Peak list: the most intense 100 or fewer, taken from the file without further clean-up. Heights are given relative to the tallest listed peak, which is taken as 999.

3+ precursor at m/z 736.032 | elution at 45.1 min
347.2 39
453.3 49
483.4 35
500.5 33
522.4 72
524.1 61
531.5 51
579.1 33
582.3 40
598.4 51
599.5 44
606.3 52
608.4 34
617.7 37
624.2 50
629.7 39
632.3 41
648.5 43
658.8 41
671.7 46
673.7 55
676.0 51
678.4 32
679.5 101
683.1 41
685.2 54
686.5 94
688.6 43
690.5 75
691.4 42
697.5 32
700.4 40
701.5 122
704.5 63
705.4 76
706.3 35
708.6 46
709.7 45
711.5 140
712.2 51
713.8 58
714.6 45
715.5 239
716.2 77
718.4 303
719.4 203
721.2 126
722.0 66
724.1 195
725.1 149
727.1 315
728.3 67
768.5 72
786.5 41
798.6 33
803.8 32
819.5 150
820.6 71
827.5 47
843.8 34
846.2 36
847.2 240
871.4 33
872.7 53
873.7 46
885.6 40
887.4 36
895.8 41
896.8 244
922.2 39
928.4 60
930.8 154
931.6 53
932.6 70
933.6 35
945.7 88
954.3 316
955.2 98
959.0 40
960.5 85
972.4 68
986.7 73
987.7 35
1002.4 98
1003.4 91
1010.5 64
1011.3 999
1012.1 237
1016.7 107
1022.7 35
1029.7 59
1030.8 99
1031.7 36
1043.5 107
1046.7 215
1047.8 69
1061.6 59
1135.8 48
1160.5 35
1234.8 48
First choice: [Carbamidomethyl]-KNDVSETETVNIDNKDTVK
Assignment confidence: 70%
Other contenders: K[Carbamidomethyl]NDVSETETVNIDNKDTVK (15%)
Positional isomers that this scan does not fully resolve.
Source protein: Uncharacterized protein (NWMN_1631, A0A0H3KH29); Protein positions: 367-385; Protein's organism: Staphylococcus aureus
Fragment annotation under the best match: 347.2 y3; 704.5 y6; 819.5 y7; 932.6 y8; 1046.7 y9; 847.2 y15^2; 896.8 y16^2; 954.3 y17^2; 1011.3 y18^2; 960.5 b8; 1061.6 b9; 1160.5 b10; 930.8 b16^2; 1030.8 b18^2; 686.5 y6-H2O; 679.5 y12-H2O^2; 1043.5 b9-H2O; 820.6 y7+i; 933.6 y8+i; 1047.8 y9+i

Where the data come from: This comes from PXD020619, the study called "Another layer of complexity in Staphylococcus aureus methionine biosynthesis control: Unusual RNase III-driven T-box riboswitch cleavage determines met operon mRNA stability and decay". The sample was taken from Staphylococcus aureus subsp. aureus str. Newman. Enzymatic digestion was performed using trypsin. The fragmentation method was CID. Fragment m/z values are accurate only to about 0.5.